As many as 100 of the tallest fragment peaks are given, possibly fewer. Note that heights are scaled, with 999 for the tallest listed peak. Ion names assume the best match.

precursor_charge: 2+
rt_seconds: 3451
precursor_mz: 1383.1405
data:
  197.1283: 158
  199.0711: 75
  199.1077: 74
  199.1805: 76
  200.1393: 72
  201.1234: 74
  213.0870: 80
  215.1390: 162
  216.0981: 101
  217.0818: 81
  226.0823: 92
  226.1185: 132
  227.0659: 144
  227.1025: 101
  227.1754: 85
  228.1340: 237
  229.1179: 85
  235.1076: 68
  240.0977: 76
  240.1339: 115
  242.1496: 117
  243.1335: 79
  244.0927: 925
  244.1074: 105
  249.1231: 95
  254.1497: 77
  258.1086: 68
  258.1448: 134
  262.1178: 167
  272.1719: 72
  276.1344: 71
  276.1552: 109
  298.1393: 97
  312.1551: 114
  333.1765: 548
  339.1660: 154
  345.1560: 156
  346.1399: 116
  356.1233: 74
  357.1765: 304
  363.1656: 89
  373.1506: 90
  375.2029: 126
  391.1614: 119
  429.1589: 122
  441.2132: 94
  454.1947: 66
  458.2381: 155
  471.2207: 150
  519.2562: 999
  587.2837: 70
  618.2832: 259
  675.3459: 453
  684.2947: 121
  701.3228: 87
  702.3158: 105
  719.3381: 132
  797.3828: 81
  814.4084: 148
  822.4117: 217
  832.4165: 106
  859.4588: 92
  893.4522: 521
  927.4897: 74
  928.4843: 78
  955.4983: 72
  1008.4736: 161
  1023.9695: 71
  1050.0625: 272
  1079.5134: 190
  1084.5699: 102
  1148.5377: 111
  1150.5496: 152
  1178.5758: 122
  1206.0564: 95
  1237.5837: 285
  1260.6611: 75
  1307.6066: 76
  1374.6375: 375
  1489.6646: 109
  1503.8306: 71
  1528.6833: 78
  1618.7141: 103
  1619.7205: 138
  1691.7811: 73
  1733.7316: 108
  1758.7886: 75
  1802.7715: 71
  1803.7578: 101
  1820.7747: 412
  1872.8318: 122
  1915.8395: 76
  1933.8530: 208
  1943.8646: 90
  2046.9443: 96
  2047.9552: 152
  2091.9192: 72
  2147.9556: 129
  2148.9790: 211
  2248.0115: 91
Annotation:
276.16  y2 +EK
333.18  y3 +G
519.26  y4 +W
675.35  y6 +GV
822.41  y7 +F
893.45  y8 +A
1008.47  y9 +D
1079.51  y10 +A
1150.55  y11 +A
1237.58  y12 +S
1374.64  y13 +H
1489.66  y14 +D
1618.71  y15 +E
1733.73  y16 +D
1820.77  y17 +S
1933.85  y18 +L
2046.94  y19 +L
1023.97  y19(2+)
244.09  b2 +DQ
357.18  b3 +L
471.22  b4 +N
618.28  b5 +F
719.34  b6 +T
832.42  b7 +L
1528.68  b13
1872.83  b17
1943.86  b18 +A
2147.96  b20 +FG
258.14  y2-18
1802.77  y17-18
1803.76  y17-17
1915.84  y18-18
226.08  b2-18
227.07  b2-17
339.17  b3-18
454.19  b4-17
701.32  b6-18
702.32  b6-17
814.41  b7-18
927.49  b8-18
928.48  b8-17
216.10  a2
197.13  internal-TL-18
199.18  internal-LL-28
200.14  internal-LN-28
201.12  internal-LS
215.14  internal-TL
227.18  internal-LL
228.13  internal-LN
242.15  internal-QL
244.11  internal-WG
249.12  internal-FT
258.11  internal-AAD
262.12  internal-NF
276.13  internal-AFG
345.16  internal-NFT-18
363.17  internal-NFT
373.15  internal-WGE
375.20  internal-LNF
391.16  internal-DAFG
1619.72  y15 M+1
2047.96  y19 M+1
Peptide matches:
1. DQLNFTLLSDEDHSAADAFGVWGEK (near certain)
Chemical formula: C122H177N31O43 | Precursor mass error: +1.7 ppm | Share of listed intensity explained: 75% | Bonds covered: 22 of 24 | Precursor neutral mass: 2764.266 Da

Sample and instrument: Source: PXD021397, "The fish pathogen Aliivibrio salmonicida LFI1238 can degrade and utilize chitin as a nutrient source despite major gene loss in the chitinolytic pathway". Sampled organism(s): Aliivibrio salmonicida LFI1238. Experimental condition: strain: LFI1238; medium: minimal medium with 1% beta-chitin as sole carbon source; time: mid-exponential phase. For digestion, trypsin was used. Fragmentation: HCD; instrument: Q Exactive.